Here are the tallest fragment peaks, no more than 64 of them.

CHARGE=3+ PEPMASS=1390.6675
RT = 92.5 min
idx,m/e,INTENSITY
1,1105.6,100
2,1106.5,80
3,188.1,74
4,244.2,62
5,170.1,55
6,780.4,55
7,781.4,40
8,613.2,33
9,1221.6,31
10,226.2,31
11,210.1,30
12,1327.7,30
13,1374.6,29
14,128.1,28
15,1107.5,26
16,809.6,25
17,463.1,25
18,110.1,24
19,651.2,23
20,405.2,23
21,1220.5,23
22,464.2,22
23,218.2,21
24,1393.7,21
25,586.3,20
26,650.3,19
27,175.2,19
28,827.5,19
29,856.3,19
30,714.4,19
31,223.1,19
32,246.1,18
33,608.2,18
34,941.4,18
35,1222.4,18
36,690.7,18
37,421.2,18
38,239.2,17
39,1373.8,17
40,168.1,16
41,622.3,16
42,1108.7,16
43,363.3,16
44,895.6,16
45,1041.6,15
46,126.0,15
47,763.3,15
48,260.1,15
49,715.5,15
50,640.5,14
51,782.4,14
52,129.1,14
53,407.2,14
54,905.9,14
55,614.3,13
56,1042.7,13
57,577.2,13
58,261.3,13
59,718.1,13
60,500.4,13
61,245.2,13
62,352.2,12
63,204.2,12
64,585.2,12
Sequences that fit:
* SYPQHTIITEESGEHVGTDQDVQWVIDPLDGTTNFIK: highly likely, 90%
Formula: C184H277N47O64 | Backbone bonds with an ion: 11 of 36 | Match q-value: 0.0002 | Measured neutral mass: 4168.981 Da | Residues the ladder does not order: S1-H5, I8-E11, S12-I26, P28-L29, G31-T32, T33-N34, I36-K37
Marked peaks: {"110.1": "immonium H", "204.2": "y3^2", "223.1": "a2", "260.1": "y2", "407.2": "y3", "613.2": "b5", "614.3": "b5+i", "622.3": "y5", "650.3": "b11^2", "714.4": "b6", "763.3": "y7-NH3", "780.4": "y7", "827.5": "b7", "895.6": "y8", "1041.6": "b19^2 or b9", "1105.6": "y10", "1106.5": "y10+i", "1220.5": "y11"}

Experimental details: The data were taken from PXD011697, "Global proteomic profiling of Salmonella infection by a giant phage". Sample conditions: organism: Salmonella enterica serovar Typhimurium; material: cells; medium: M9CA medium with glucose. Protease: trypsin. Acquired on Orbitrap Fusion Lumos. Fragment masses are of low resolution, good to about 0.5 m/z.